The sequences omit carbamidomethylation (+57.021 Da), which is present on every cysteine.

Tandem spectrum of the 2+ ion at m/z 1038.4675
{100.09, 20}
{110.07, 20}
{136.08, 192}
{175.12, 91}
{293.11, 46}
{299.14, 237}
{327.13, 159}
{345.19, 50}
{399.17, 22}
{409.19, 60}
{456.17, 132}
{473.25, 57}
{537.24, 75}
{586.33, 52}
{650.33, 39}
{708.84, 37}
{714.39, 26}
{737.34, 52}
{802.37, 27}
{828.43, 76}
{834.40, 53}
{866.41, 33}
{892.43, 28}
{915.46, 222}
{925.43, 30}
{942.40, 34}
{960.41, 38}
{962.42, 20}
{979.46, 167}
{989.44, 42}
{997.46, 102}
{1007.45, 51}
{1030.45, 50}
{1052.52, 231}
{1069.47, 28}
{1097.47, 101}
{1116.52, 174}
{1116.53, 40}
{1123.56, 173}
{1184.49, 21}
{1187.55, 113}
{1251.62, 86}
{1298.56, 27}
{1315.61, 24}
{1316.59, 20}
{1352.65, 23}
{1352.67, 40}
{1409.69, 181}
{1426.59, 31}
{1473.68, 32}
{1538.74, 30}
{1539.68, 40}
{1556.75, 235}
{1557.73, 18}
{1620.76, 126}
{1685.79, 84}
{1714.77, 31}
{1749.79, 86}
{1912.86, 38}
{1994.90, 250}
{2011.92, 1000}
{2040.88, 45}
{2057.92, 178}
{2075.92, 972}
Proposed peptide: YYEFGTQAHSNQIQSM[+15.9949]R
P(correct): 0.99
Close rivals: -
PTMs: oxidation on M16
Precursor mass error: +1.8 ppm
Intensity explained: 70%
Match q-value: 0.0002
Species: Danio rerio
Neutral mass: 2074.920 Da
Annotation: 2075.92: p | 299.14: a2 | 1556.75: y14-CH4SO | 1052.52: y9-CH4SO | 915.46: y8-CH4SO | 136.08: Imm-Y | 1409.69: y13-CH4SO | 1116.52: y9 | 1123.56: y10-CH4SO | 979.46: y8 | 327.13: b2 | 456.17: b3 | 1620.76: y14 | 1187.55: y10 | 1097.47: b9 | 175.12: y1 | 1749.79: y15 | 1251.62: y11-CH4SO | 1685.79: y15-CH4SO | 828.43: y7-CH4SO | 537.24: y4 | 409.19: y3 | 473.25: y4-CH4SO | 737.34: y13++ | 586.33: y5-CH4SO | 345.19: y3-CH4SO | 1352.67: y12-CH4SO | 1539.68: b13 | 650.33: y5 | 1912.86: y16 | 960.41: b8 | 708.84: y12++ | 942.40: b8-H2O | 866.41: y15-H2O++ | 1473.68: y13 | 1426.59: b12 | 892.43: y7 | 1069.47: a9 | 802.37: y14-NH3++ | 1298.56: b11 | 714.39: y6-CH4SO | 1315.61: y11 | 1184.49: b10 | 110.07: Imm-H

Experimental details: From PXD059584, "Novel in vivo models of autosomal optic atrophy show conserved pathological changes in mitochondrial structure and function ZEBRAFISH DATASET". Species sampled: Danio rerio. The sample: material: larval heads. The proteins were cleaved with trypsin. The spectra were recorded on Q Exactive. These are deconvoluted peaks, so an ion of higher charge, the precursor included, can appear at its 1+ m/z.